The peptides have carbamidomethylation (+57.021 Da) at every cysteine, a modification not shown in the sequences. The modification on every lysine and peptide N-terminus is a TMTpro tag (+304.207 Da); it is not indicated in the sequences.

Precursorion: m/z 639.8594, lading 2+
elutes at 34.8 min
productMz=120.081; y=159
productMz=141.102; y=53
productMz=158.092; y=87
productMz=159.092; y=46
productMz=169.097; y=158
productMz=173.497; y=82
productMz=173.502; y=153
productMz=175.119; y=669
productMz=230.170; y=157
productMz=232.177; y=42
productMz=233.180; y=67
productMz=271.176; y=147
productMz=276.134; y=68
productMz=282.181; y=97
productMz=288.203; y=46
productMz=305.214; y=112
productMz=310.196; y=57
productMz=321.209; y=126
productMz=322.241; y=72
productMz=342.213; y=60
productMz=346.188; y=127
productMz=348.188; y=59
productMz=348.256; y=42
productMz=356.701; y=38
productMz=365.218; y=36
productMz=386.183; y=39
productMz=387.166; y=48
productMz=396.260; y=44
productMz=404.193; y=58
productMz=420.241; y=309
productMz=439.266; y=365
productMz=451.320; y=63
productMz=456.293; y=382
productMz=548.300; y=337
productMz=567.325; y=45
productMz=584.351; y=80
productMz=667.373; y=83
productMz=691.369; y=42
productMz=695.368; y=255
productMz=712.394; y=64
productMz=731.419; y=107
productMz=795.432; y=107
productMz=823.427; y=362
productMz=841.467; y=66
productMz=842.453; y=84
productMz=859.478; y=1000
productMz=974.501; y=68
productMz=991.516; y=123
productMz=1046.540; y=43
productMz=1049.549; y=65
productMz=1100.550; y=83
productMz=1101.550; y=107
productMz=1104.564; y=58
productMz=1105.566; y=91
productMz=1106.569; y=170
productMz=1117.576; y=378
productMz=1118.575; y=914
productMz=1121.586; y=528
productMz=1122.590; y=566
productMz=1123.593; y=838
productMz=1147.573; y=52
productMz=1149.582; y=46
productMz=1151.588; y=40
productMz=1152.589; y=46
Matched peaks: 175.119 -> y_1 | 288.203 -> y_2 | 456.293 -> y_4 | 584.351 -> y_5 | 731.419 -> y_6 | 859.478 -> y_7 | 420.241 -> b_1 | 548.300 -> b_2 | 695.368 -> b_3 | 823.427 -> b_4 | 991.516 -> b_6 | 158.092 -> y_1-NH3 | 271.176 -> y_2-NH3 | 342.213 -> y_3-NH3 | 439.266 -> y_4-NH3 | 567.325 -> y_5-NH3 | 842.453 -> y_7-NH3 | 667.373 -> a_3 | 795.432 -> a_4 | 141.102 -> int PA-CO | 169.097 -> int PA | 276.134 -> int QF | 282.181 -> int PAI | 404.193 -> int QFQ | 120.081 -> imm F | 305.214 -> intact tag
Suggested sequence: DQFQPAIR, very high, 99%
Theoretical neutral mass: 1277.7053 Da | Mass error: -0.8 ppm | Intensity explained: 49% | Backbone bonds with an ion: 6 of 7 | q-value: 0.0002 | From protein: protein-tyrosine-phosphatase (Ptprt, A0ABK0M3K7) | Residues: 885-892 | Observed mass: 1277.704 Da | Order not fixed by the main ion series: P5-A6

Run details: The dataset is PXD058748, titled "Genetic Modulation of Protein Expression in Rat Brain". The sample is from Rattus norvegicus. Peptides were generated by digestion with trypsin. Precursors were fragmented using HCD; instrument: Orbitrap Fusion.